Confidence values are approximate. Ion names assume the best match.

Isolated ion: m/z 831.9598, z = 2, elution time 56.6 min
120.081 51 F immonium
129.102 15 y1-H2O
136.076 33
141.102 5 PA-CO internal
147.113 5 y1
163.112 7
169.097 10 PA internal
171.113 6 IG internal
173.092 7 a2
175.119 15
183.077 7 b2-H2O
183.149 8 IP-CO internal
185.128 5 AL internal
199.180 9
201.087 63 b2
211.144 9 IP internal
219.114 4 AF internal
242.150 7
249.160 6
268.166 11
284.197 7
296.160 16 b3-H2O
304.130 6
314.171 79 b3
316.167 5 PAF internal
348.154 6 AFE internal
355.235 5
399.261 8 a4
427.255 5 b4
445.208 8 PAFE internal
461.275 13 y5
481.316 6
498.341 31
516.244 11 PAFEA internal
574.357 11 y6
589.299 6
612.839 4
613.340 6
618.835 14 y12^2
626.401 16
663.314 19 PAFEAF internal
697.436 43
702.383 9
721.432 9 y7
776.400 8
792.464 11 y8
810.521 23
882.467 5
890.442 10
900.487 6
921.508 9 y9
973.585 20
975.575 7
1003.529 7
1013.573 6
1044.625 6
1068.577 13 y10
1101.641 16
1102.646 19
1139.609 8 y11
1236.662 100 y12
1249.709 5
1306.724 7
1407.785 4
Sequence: EALIPAFEAFIGGISK (confidence 99%)
Error: +1.3 ppm | Matched intensity: 59% | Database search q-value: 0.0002 | From protein: Uncharacterized protein (PMEA_00005151, A0AAU9WCL3)

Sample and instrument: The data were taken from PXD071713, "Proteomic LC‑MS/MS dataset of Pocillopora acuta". Organism: Pocillopora acuta. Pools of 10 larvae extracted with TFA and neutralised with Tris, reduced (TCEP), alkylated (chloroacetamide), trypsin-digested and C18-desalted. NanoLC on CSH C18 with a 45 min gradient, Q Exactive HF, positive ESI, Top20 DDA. Sample conditions: material: whole larvae (pool of 10); time: stage 4 settler. For digestion, trypsin was used. These are HCD spectra acquired on Q Exactive HF.